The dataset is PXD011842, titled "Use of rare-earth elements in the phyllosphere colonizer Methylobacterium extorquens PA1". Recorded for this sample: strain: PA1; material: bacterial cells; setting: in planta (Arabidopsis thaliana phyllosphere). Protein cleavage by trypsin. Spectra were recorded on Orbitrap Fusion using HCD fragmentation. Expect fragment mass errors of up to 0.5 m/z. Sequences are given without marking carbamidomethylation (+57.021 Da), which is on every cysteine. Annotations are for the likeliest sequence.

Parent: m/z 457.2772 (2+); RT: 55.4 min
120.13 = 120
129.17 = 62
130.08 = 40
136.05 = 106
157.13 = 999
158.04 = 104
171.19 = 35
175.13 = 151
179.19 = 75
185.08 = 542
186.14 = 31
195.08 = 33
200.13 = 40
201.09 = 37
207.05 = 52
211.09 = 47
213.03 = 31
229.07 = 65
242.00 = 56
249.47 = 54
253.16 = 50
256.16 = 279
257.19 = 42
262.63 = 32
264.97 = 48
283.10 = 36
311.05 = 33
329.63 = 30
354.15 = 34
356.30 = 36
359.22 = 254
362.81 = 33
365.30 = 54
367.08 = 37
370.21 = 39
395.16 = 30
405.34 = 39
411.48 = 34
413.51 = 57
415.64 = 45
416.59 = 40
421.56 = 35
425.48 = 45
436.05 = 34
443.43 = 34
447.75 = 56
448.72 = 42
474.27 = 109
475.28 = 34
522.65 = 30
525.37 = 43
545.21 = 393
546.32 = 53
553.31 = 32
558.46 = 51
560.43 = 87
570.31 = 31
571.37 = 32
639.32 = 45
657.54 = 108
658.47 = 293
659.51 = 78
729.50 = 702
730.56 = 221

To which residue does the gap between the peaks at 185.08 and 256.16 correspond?
Difference 71.08, in line with alanine (A) (residue mass 71.04).

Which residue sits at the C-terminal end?
Arginine (R)

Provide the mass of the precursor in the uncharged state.
912.540 Da, found by subtracting 1.00728 from the m/z and multiplying the difference by 2.

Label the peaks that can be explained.
175.13 -> y1, 359.22 -> y3, 474.27 -> y4, 545.21 -> y5, 658.47 -> y6, 729.50 -> y7, 185.08 -> b2, 256.16 -> b3, 157.13 -> a2, 475.28 -> y4 isotope, 546.32 -> y5 isotope, 659.51 -> y6 isotope, 730.56 -> y7 isotope

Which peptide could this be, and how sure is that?
AIALADLAR
Chance of being right: 99%
Other candidates: none

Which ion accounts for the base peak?
m/z 157.13 is due to a2, that is, the first 2 residues (AI), charge 1+, minus CO.